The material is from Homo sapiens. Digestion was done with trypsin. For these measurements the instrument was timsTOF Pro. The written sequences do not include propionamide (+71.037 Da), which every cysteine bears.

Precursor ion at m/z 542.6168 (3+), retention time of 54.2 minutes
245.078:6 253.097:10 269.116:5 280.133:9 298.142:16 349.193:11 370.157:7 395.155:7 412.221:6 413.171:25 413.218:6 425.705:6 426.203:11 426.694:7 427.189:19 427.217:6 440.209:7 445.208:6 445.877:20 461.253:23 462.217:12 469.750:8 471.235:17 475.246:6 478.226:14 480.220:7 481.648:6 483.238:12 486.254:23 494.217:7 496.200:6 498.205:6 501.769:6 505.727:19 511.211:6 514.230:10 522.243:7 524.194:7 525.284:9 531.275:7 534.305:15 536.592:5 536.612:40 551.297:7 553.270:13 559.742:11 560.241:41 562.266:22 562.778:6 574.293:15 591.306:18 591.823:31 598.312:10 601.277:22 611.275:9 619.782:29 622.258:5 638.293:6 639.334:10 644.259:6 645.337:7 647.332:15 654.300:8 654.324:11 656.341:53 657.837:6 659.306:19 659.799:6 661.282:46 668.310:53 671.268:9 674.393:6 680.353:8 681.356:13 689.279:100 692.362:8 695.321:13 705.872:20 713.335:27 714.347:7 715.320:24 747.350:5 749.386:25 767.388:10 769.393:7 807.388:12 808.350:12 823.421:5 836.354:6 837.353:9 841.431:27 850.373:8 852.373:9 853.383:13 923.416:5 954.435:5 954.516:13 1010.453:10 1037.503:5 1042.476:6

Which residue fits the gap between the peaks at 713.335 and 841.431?
The difference is 128.096, which corresponds to lysine (K), residue mass 128.095.

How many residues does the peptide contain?
It contains 13 residues.

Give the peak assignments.
298.142: b3-NH3, 412.221: y6-H2O++, 426.203: b4-H2O, 427.189: b4-NH3, 461.253: y3, 534.305: y8++, 536.612: parent-H2O+++, 574.293: b10-H2O++, 591.823: y9++, 598.312: y4, 647.332: y10-H2O++, 654.300: b6-H2O, 656.341: y10++, 695.321: y5-H2O, 705.872: y11++, 713.335: y5, 749.386: y12++, 767.388: b7-H2O, 823.421: y6-H2O, 841.431: y6, 954.516: y7

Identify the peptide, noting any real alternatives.
QSVEDILKDHWQK
Reliability: very strong
Runners-up: -

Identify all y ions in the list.
y3, y4, y5, y6, y7, y8, y9, y10, y11 and y12.

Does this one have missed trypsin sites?
1 (after K8).

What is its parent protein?
Phosphoglucomutase-1 (PGM1, P36871), residues 407 to 419.

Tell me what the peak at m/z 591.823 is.
Identity of m/z 591.823: y9++ - the last 9 residues (DILKDHWQK), charge 2+.